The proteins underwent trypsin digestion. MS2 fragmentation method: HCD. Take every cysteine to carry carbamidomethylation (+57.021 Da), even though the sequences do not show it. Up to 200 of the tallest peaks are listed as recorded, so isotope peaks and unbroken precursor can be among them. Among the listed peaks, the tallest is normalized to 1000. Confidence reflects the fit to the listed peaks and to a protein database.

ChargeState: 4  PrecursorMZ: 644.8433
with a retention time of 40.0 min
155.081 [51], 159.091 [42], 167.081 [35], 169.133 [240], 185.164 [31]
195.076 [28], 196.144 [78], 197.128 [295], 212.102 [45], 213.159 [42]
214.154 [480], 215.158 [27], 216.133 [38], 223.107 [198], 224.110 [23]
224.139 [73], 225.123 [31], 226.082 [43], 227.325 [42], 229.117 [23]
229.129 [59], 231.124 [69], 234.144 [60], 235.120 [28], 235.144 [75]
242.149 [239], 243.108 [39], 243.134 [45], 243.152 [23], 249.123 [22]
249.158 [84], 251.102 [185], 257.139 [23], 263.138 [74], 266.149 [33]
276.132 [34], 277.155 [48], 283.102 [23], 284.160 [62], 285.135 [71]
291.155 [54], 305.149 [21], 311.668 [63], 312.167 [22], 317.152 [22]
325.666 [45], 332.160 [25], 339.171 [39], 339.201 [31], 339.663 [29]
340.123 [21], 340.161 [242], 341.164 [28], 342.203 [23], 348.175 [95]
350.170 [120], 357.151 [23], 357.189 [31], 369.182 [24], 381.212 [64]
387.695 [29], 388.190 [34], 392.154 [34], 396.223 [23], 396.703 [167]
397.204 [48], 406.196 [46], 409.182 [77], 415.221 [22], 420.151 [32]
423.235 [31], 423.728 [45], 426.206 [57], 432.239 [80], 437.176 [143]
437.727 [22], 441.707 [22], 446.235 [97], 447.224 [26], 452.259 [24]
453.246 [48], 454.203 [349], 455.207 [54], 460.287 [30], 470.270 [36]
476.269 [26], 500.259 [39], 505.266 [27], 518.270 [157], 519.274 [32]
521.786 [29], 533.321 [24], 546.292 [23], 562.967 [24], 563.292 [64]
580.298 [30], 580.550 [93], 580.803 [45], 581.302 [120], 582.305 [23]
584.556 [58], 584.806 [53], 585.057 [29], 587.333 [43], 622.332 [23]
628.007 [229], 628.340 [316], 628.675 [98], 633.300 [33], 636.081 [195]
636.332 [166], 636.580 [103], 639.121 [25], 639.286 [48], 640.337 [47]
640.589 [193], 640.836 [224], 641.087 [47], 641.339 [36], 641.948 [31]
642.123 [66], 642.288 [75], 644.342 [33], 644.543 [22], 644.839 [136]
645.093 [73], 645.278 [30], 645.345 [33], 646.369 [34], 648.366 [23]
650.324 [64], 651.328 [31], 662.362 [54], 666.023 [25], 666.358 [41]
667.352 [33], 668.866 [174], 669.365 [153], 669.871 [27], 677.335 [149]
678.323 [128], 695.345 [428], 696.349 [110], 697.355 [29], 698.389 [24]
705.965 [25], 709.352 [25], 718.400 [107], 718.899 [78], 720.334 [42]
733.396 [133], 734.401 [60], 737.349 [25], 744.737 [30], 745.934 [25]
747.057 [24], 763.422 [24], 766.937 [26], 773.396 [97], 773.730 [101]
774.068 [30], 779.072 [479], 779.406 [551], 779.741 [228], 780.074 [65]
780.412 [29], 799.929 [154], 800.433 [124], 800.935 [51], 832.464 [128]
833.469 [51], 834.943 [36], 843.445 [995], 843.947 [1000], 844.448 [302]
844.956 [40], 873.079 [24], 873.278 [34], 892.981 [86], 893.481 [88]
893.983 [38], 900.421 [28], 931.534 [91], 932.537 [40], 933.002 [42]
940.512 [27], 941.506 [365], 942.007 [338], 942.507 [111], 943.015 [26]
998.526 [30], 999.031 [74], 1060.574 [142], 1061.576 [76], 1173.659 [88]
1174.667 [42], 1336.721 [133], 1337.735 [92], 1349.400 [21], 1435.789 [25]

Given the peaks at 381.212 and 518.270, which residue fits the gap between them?
The gap equals 137.058 and corresponds to histidine (H), which has a residue mass of 137.059.

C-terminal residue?
K, lysine.

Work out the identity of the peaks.
internal-PG 155.081
internal-PV-CO 169.133
internal-PV 197.128
internal-NP 212.102
a2+ 214.154
a2+ 13C 215.158
y2-H2O+ 216.133
internal-SY-CO 223.107
internal-SY-CO 13C 224.110
b2-H2O+ 224.139
b2-NH3+ 225.123
internal-EV 229.117
y2+ 234.144
internal-YV-CO 235.144
b2+ 242.149
internal-QN 243.108
internal-LE 243.134
b2+ 13C 243.152
internal-YL-CO 249.158
internal-SY 251.102
internal-HF-CO 257.139
internal-YV 263.138
internal-PVS-H2O 266.149
internal-YL 277.155
internal-PVS 284.160
internal-HF 285.135
internal-VSY-H2O 332.160
b3+ 339.201
internal-QNP 340.161
internal-QNP 13C 341.164
internal-LEV 342.203
internal-VSY 350.170
internal-GGQN 357.151
y3+ 381.212
b4+ 396.223
internal-YLE 406.196
internal-EVVS 415.221
internal-PVSY 447.224
internal-VSKH 452.259
b5+ 453.246
internal-PGGQN 454.203
internal-PGGQN 13C 455.207
y4-H2O+ 500.259
internal-VYLE 505.266
y4+ 518.270
y4+ 13C 519.274
y9-H2O++ 521.786
internal-PVSYV 546.292
b6-H2O+ 563.292
b6+ 581.302
b6+ 13C 582.305
y21++++ 584.556
y21++++ 13C 584.806
y21++++ 13C2 585.057
y10++ 587.333
y16+++ 628.007
y16+++ 13C 628.340
y16+++ 13C2 628.675
prec-H2O++++ 640.337
prec-NH3++++ 640.589
prec-NH3++++ 13C 640.836
prec-NH3++++ 13C2 641.087
prec-NH3++++ 13C3 641.339
prec++++ 644.839
prec++++ 13C 645.093
prec++++ 13C2 645.345
y17+++ 666.023
y17+++ 13C 666.358
a7+ 667.352
y11++ 668.866
y11++ 13C 669.365
y11++ 13C2 669.871
b7-H2O+ 677.335
b7-NH3+ 678.323
b7+ 695.345
b7+ 13C 696.349
b7+ 13C2 697.355
internal-PVSYVY 709.352
y12++ 718.400
y12++ 13C 718.899
y6+ 733.396
y6+ 13C 734.401
y21+++ 779.072
y21+++ 13C 779.406
y21+++ 13C2 779.741
y21+++ 13C3 780.074
y13++ 799.929
y13++ 13C 800.433
y13++ 13C2 800.935
y7+ 832.464
y7+ 13C 833.469
y14++ 843.445
y14++ 13C 843.947
y14++ 13C2 844.448
y14++ 13C3 844.956
y15++ 892.981
y15++ 13C 893.481
y15++ 13C2 893.983
y8+ 931.534
y8+ 13C 932.537
y16++ 941.506
y16++ 13C 942.007
y16++ 13C2 942.507
y16++ 13C3 943.015
y17++ 998.526
y9+ 1060.574
y9+ 13C 1061.576
y10+ 1173.659
y10+ 13C 1174.667
y11+ 1336.721
y11+ 13C 1337.735
y12+ 1435.789

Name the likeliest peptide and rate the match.
QLPGGQNPVSYVYLEVVSKHFSK [99%]